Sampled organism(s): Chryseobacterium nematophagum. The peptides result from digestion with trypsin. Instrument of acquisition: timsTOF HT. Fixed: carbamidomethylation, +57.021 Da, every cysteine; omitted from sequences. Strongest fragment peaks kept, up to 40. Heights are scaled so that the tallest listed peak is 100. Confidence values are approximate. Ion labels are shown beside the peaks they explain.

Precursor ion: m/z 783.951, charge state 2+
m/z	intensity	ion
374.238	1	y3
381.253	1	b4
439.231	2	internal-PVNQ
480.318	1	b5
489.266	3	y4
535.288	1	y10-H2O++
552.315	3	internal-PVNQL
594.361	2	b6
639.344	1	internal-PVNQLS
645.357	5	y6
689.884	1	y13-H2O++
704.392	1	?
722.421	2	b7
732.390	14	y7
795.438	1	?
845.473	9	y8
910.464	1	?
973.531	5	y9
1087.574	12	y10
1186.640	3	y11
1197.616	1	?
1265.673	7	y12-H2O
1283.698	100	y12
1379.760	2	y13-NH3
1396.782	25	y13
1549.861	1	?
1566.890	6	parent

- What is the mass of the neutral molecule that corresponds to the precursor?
  It is 1565.887 Da, since (m/z − 1.00728) × 2 gives that value.

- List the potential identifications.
  VALPVNQLSGVDNLK
Assignment confidence: high